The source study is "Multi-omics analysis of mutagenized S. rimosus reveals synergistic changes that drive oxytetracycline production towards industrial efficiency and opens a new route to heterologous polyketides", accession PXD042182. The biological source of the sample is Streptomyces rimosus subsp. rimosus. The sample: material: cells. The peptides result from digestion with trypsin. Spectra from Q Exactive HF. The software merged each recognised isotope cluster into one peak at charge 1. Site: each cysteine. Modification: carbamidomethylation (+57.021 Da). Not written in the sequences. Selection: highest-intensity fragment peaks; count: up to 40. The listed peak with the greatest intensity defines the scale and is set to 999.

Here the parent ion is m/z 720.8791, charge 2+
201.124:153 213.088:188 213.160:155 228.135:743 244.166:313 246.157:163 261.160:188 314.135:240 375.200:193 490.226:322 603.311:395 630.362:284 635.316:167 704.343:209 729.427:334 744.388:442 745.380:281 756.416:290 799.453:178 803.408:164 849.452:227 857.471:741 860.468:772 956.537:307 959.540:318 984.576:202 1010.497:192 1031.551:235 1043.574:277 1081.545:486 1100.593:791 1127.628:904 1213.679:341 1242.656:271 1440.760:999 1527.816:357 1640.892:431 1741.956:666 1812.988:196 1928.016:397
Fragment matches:
* 228.135 = internal VAG
* 314.135 = b3
* 630.362 = y6
* 729.427 = y7
* 860.468 = y8
* 959.540 = y9
* 1127.628 = y11
* 1242.656 = y12
* 1440.760 = precursor
Interpretation: TPDPAVMVAGDLVR
Assignment confidence: good
Alternative assignments: n/a
Modified residues: none
Theoretical neutral mass: 1439.7442 Da
Precursor mass error: -0.4 ppm
Intensity explained: 34%
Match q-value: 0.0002
Measured neutral mass: 1439.744 Da
Residues the ladder does not order: T1-P2, P4-A5, A9-R14